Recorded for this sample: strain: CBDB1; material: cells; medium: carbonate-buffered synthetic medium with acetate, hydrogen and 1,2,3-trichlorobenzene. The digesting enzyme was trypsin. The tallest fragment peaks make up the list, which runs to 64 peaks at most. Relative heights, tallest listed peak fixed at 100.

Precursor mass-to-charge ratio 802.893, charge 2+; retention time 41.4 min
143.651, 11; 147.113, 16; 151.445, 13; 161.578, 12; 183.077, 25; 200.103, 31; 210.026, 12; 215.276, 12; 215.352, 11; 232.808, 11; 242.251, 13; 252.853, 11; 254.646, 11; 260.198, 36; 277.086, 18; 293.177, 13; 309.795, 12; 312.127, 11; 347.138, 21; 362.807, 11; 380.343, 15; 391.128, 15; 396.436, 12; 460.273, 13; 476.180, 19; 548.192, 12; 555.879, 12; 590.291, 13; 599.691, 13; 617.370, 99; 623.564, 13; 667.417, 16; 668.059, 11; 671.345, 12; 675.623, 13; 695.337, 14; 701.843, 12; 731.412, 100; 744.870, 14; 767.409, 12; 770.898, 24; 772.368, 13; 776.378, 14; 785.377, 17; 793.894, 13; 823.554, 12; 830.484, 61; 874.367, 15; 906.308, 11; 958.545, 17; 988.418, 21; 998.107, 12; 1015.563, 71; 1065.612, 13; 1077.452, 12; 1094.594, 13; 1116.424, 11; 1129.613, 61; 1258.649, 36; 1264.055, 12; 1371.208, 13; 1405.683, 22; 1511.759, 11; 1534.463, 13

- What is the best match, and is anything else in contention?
  AQM[Oxidation]ENGQVNPM[Oxidation]ILK - 0.99

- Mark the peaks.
  147.113 = y_1, 183.077 = b_2-17, 200.103 = b_2, 260.198 = y_2, 277.086 = internal M[Oxidation]E, 347.138 = b_3, 391.128 = internal M[Oxidation]EN, 476.180 = b_4, 617.370 = y_5, 667.417 = y_6-64, 731.412 = y_6, 770.898 = parent-64(2+), 793.894 = parent-18(2+), 830.484 = y_7, 874.367 = b_8, 958.545 = y_8, 988.418 = b_9, 1015.563 = y_9, 1065.612 = y_10-64, 1129.613 = y_10, 1258.649 = y_11, 1405.683 = y_12

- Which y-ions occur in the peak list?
  y1, y2, y5, y6, y7, y8, y9, y10, y11 and y12.